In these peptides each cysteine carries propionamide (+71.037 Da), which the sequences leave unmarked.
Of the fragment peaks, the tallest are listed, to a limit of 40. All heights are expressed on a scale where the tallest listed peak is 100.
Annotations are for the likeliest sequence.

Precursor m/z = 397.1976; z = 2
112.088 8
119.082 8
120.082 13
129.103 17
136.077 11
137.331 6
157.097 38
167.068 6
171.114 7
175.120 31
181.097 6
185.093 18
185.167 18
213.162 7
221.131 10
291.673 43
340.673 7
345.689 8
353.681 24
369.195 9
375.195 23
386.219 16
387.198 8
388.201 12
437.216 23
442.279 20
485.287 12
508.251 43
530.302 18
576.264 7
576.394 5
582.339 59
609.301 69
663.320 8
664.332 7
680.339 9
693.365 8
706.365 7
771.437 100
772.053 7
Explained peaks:
175.120	y1
437.216	y3
508.251	y4
609.301	y5
353.681	y6^2+
185.093	b2
157.097	a2
112.088	imm. R-17
120.082	imm. F
Putative peptide: SPTAFDR
Estimated confidence: secure
Molecular formula: C34H52N10O12
Backbone bonds with an ion: 5 of 6
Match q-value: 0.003
Measured neutral mass: 792.381 Da
Peptide ends: one end was not made by the enzyme
Stretches of unproven order: F5-D6

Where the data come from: The specimen is from Desulfofundulus sp. TPOSR. Experimental condition: strain: TPOSR (DSM 110707); genome: GCF_011393055.1; material: cells; treatment: lactate (20 mM) as electron donor; time: mid-exponential phase. The proteins were cleaved with trypsin. Mass spectrometer Orbitrap Exploris 480, fragmentation HCD.